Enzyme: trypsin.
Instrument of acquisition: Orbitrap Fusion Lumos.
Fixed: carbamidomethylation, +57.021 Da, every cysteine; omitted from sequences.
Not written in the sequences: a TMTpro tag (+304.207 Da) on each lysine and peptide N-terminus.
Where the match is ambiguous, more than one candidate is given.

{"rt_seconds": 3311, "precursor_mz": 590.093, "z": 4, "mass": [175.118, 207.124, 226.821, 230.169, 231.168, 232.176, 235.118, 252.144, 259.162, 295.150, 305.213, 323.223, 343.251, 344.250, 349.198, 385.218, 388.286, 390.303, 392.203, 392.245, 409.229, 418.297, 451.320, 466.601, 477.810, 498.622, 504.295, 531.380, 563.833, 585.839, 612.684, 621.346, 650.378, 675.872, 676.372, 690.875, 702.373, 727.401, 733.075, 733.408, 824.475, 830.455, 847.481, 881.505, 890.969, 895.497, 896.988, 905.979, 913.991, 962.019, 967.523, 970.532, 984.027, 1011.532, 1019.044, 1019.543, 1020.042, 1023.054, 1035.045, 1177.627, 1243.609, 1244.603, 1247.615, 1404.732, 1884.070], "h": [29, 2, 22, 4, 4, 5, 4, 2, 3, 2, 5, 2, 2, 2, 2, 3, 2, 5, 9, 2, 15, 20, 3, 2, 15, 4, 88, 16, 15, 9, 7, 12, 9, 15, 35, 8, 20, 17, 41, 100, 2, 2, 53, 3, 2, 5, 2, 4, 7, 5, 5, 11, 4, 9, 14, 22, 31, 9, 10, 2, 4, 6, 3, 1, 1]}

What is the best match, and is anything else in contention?
LISNDLRDGDKLPHR (prob. 99%)

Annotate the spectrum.
175.118 = y1 | 207.124 = int. PH-CO | 235.118 = int. PH | 295.150 = y2-NH3 | 305.213 = cleaved tag | 385.218 = int. DLR | 390.303 = a1 | 392.203 = y3-NH3 | 409.229 = y3 | 418.297 = b1 | 466.601 = y9(3+) | 477.810 = y5(2+) | 504.295 = y10(3+) | 531.380 = b2 | 563.833 = y7(2+) | 585.839 = precursor-NH3(4+) | 612.684 = b11(3+) | 621.346 = y8(2+) | 650.378 = b12(3+) | 702.373 = b10(2+) | 830.455 = b5-NH3 | 847.481 = b5 | 913.991 = y13(2+) | 962.019 = y14-NH3(2+) | 970.532 = y14(2+)

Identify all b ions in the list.
b1, b2, b5, b10, b11 and b12.